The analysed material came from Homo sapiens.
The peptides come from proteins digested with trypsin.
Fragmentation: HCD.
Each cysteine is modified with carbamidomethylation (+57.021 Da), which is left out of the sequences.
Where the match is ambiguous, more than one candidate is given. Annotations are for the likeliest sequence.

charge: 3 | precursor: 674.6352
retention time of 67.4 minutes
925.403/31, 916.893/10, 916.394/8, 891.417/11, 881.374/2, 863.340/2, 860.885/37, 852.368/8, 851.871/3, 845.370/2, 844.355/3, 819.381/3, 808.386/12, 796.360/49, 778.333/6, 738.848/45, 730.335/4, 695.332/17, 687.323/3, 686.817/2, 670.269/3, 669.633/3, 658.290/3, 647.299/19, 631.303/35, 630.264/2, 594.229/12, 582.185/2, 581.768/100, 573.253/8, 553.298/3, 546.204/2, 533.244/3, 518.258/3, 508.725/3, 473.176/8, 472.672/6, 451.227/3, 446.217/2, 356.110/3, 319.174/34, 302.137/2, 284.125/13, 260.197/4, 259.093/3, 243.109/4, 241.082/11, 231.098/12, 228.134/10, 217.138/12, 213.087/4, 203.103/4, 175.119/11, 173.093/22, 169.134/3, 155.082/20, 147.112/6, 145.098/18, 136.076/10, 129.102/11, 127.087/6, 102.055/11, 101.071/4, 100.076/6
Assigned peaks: [(175.119, "y(1) +R"), (319.174, "y(3) +GS"), (594.229, "y(5) +CN[Deamidated]"), (533.244, "y(9)++"), (581.768, "y(10)++ +P"), (631.303, "y(11)++ +V"), (695.332, "y(12)++ +Q"), (738.848, "y(13)++ +S"), (796.360, "y(14)++ +D"), (860.885, "y(15)++ +E"), (925.403, "y(16)++ +E"), (173.093, "b(2) +AT"), (302.137, "b(3) +E"), (546.204, "b(5) +ED"), (852.368, "b(15)++"), (573.253, "y(10)-NH3++"), (686.817, "y(12)-NH3++"), (730.335, "y(13)-NH3++"), (851.871, "y(15)-H2O++"), (916.394, "y(16)-H2O++"), (916.893, "y(16)-NH3++"), (155.082, "b(2)-H2O"), (284.125, "b(3)-H2O"), (145.098, "a(2)"), (203.103, "TE-CO internal"), (213.087, "TE-H2O internal"), (228.134, "QV internal"), (231.098, "TE internal"), (241.082, "EE-H2O internal"), (259.093, "EE internal"), (101.071, "Imm-Q"), (102.055, "Imm-E"), (687.323, "y(12)-NH3++ M+1")]
Proposed sequence: ATEEDSQVPSIRDCN[Deamidated]GSR [almost certain, 99%]
Chemical formula: C78H128N26O35S
Explained intensity: 77%
Bond coverage: 11 of 17
From protein: Polypeptide N-acetylgalactosaminyltransferase 1 (GALNT1, Q10472)
Taxon: Homo sapiens
Observed mass: 2020.884 Da